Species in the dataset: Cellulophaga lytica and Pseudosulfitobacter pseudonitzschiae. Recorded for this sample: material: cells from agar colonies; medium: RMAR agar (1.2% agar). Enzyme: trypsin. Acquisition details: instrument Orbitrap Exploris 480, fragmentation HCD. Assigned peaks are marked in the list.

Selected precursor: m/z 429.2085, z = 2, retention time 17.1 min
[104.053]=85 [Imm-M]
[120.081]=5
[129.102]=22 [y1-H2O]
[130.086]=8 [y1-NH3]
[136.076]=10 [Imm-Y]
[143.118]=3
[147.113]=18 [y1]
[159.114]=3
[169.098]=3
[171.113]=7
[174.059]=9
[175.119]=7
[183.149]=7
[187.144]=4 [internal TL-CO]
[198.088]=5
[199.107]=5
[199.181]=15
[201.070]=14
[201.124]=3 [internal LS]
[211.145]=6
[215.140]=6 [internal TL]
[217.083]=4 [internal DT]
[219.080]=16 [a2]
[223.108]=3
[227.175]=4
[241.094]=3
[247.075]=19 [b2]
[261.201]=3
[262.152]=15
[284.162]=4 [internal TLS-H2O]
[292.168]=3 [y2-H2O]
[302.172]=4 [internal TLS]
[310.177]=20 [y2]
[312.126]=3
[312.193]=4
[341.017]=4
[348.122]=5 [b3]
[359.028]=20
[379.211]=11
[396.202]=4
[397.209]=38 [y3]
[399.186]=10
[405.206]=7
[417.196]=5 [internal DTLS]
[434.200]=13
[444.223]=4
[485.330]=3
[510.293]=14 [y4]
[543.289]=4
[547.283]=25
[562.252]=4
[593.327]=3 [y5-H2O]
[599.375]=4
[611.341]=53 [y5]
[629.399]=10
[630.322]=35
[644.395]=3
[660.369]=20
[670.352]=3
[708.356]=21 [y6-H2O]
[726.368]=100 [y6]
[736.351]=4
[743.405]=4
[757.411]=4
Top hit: MDTLSYK
Certainty: 0.99
Other candidates: n/a
Mods: none
Elemental formula: C37H60N8O13S
Theoretical neutral mass: 856.4001 Da
Mass error: +2.8 ppm
Share of listed intensity explained: 59%
Cleavages seen: 6 of 6
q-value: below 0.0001
Taxon: Cellulophaga lytica
Residues whose order the peaks leave open: none
Another precursor seems to contribute: TPLLGDSR/2 at m/z 429.74, with y1 175.119, b2 199.107, y2 262.152, b3 312.193, y4 434.200, y5 547.283, y6 660.369